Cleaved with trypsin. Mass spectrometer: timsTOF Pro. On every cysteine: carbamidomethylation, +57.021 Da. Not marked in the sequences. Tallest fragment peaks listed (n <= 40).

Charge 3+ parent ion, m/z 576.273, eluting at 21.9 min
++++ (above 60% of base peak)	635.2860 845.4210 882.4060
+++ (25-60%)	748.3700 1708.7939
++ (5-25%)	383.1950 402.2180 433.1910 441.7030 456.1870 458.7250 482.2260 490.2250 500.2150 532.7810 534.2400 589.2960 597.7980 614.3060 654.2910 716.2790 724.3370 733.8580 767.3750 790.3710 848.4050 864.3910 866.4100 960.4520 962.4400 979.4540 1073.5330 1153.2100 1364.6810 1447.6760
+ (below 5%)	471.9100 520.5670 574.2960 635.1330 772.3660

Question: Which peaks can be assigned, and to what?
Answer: y(4) 534.2400 | y(5) 635.2860 | y(6) 748.3700 | y(7) 845.4210 | y(8) 960.4520 | y(9) 1073.5330 | y(11)^2 614.3060 | y(12) 1364.6810 | y(14)^2 790.3710 | b(6) 654.2910 | b(7) 767.3750 | b(8) 882.4060 | b(8)^2 441.7030 | b(9) 979.4540 | b(8)-18 864.3910 | b(8)-17^2 433.1910 | b(9)-17 962.4400

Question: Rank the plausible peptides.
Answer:
#1 FNTHPGLDPITEEEK | 99%

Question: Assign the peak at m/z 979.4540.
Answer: The peak at m/z 979.4540 belongs to b(9), i.e. the first 9 residues (FNTHPGLDP), charge 1+.